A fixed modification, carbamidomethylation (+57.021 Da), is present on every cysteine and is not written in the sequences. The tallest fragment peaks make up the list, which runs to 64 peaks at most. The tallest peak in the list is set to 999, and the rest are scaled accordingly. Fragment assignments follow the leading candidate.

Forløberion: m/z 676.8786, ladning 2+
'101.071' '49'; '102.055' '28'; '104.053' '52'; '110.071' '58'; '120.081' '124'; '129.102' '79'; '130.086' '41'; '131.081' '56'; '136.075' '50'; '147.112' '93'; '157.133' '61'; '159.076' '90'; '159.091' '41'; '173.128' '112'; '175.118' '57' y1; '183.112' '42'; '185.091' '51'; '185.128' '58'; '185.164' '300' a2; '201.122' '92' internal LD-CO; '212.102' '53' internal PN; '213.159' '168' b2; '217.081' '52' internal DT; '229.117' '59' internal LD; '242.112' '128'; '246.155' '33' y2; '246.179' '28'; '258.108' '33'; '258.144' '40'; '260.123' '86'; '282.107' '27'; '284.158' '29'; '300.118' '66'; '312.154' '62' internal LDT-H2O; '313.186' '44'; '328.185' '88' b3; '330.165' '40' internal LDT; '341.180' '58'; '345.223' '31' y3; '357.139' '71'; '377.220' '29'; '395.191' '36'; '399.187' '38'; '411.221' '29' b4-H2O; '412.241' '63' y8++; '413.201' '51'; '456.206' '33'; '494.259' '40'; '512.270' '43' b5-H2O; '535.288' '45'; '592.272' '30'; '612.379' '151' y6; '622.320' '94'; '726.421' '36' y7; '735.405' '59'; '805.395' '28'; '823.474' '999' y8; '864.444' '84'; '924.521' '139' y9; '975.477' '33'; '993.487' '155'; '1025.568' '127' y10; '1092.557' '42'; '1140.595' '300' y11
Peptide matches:
- VLDTTPNPGLVAR (secure, 99%)
PTMs: none; Precursor error: -2.5 ppm; Share of listed intensity explained: 54%; Bonds covered: 9 of 12; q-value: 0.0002; From protein: Uncharacterized protein LOC116303199 (LOC116303199, A0A6P8IQL5); Residues: 458-470

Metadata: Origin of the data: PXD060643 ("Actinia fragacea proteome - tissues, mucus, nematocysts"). Sample origin: Actinia fragacea. Experimental condition: extract: SDT buffer protein extract, trypsin digest. The digestion used trypsin. Instrument | Q Exactive HF.